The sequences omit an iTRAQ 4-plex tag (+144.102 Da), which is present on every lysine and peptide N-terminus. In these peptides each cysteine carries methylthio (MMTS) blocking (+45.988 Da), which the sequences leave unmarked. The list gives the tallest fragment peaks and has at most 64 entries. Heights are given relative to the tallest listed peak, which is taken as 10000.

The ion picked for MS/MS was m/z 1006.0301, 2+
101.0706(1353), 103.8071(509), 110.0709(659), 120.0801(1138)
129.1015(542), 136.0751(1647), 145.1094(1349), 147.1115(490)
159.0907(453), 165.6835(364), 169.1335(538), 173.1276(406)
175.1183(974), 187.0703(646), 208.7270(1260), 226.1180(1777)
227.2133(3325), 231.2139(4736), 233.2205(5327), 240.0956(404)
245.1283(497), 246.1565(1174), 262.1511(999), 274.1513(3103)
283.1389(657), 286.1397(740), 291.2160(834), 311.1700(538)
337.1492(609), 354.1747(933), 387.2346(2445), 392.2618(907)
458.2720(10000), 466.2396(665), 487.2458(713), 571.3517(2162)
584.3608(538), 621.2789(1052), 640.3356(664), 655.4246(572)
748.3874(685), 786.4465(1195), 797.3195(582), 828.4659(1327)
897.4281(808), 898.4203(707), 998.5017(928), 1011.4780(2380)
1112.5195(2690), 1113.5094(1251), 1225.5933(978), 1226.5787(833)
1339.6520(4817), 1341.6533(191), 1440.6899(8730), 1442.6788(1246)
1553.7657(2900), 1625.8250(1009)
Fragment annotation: 175.1183 = y_1 | 262.1511 = y_2 | 621.2789 = y_5 | 897.4281 = y_7 | 1011.4780 = y_8 | 1112.5195 = y_9 | 1225.5933 = y_10 | 1339.6520 = y_11 | 1440.6899 = y_12 | 1553.7657 = y_13 | 274.1513 = b_1 | 387.2346 = b_2 | 458.2720 = b_3 | 571.3517 = b_4 | 786.4465 = b_6 | 246.1565 = a_1 | 136.0751 = Y immonium | 145.1094 = whole tag
Best candidate: ELAITNLTNYLTEESR (near certain)
Error: +3.2 ppm
Bonds covered: 12 of 15

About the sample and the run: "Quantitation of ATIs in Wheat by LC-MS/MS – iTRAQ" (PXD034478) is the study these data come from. The study's record names Triticum aestivum and Triticum turgidum subsp. durum. Amylase/trypsin inhibitors (ATIs) were silenced in common wheat (Bobwhite, by RNAi) and durum wheat (Svevo, by CRISPR-Cas9 editing), and controls and silenced lines were compared by several LC-MS/MS quantitation approaches. In this iTRAQ dataset each durum or common wheat repetition combined the control cultivar (two channels) and one silenced line (two channels) in a 4-plex, fractionated into 12 high-pH fractions. Sample conditions: material: wholemeal flour (grain); extract: total extractable protein (50% 1-propanol, Tris-HCl, DTT), tryptic peptides; itraq mix: control cultivar (114, 116) and ATI-silenced line (115, 117). Proteolytic enzyme: trypsin. What were the spectra measured on? Q Exactive HF.